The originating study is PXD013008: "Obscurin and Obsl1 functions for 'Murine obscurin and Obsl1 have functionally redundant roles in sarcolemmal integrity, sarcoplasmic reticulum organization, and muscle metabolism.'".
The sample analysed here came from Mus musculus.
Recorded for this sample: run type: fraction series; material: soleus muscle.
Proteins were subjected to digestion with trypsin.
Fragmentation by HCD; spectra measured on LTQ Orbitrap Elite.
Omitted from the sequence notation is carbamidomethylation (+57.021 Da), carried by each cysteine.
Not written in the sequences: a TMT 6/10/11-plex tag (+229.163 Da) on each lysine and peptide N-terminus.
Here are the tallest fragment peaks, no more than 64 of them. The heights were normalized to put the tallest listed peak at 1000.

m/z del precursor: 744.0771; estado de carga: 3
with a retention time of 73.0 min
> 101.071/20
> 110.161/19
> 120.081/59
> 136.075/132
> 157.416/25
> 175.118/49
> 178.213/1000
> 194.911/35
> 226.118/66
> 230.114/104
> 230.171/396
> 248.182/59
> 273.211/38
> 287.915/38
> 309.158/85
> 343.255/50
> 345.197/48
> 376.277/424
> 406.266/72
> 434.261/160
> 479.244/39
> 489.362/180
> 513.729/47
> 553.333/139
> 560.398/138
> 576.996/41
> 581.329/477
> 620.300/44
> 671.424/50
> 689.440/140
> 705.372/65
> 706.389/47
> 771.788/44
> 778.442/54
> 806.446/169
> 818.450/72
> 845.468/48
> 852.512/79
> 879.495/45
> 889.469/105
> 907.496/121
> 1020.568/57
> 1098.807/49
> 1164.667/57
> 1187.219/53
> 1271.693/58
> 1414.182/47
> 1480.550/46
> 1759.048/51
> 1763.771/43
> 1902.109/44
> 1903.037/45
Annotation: 376.277: y1 +K, 489.362: y2 +I, 560.398: y3 +A, 689.440: y4 +E, 852.512: y5 +Y, 434.261: b2 +GF, 581.329: b3 +F, 806.446: b5 +PQ, 907.496: b6 +T, 1020.568: b7 +I, 671.424: y4-H2O, 889.469: b6-H2O, 406.266: a2, 553.333: a3, 778.442: a5, 879.495: a6, 226.118: PQ internal, 230.114: QT internal, 101.071: immonium Q, 120.081: immonium F, 136.075: immonium Y, 230.171: whole tag
Hits:
- GFFPQTITQEYEAIK (0.99)
Theoretical neutral mass: 2229.2087 Da; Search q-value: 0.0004; Protein match: Nebulin (Neb, A0A571BF58); Residues: 464-478; Species: Mus musculus; Stretches of unproven order: G1-F2, P4-Q5, T8-E10